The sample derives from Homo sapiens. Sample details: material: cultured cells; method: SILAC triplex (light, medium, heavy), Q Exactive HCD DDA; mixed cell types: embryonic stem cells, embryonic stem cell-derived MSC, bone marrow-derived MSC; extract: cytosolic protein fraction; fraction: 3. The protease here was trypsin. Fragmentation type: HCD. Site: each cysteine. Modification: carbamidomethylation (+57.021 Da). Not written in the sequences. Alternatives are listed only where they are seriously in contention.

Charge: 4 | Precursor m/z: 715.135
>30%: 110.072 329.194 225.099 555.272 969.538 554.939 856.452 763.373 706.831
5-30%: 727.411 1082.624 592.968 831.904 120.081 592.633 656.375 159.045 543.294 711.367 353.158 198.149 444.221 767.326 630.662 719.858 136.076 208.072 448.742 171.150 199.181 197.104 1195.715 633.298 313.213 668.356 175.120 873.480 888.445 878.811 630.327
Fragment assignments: {"Imm-H": 110.072, "Imm-F": 120.081, "y1": 175.120, "a2": 197.104, "b2": 225.099, "y3": 329.194, "b3": 353.158, "y4": 444.221, "y5": 543.294, "b14³⁺": 554.939, "b14³⁺+i": 555.272, "b15³⁺": 592.633, "b15³⁺+i": 592.968, "b16³⁺": 630.327, "b16³⁺+i": 630.662, "b11²⁺": 633.298, "y6": 656.375, "b12²⁺": 706.831, "y7": 727.411, "b13²⁺": 763.373, "b7": 767.326, "b14²⁺": 831.904, "y8": 856.452, "b15²⁺": 888.445, "y9": 969.538, "y10": 1082.624, "y11": 1195.715}
Hits:
* SHQGLEDERVNFIHLILEALVDGPR (near certain)
Modifications: none
Formula: C126H201N37O39
Matched intensity: 84%
Neutral mass: 2856.511 Da
Order not shown by the fragments: S1-H2, G4-D7, E8-N11, G23-P24